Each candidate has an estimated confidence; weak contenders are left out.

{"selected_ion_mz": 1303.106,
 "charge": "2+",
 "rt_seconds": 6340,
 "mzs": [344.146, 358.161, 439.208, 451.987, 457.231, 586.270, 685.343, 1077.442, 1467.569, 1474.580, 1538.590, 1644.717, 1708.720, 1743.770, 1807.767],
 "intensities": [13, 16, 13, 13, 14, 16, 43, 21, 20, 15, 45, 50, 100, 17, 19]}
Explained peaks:
b3+ 344.146
internal-DLE 358.161
b4+ 457.231
b5+ 586.270
b6+ 685.343
y10+ 1077.442
y13+ 1467.569
y14+ 1538.590
y16-CH4SO+ 1644.717
y16+ 1708.720
y17+ 1807.767
Call: LDDLEVLVGLANEM(ox)GDEDSAQEAR, 0.90
Modified residues: oxidation on M14
Explained intensity: 86%
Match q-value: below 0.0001
Observed mass: 2604.197 Da

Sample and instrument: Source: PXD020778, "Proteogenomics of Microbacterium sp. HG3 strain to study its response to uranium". Species sampled: Microbacterium sp. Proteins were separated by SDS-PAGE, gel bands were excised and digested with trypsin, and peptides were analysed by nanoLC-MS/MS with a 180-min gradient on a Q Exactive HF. Conditions of this sample: strain: HG3. Cleavage enzyme: trypsin. The instrument in this experiment was Q Exactive HF.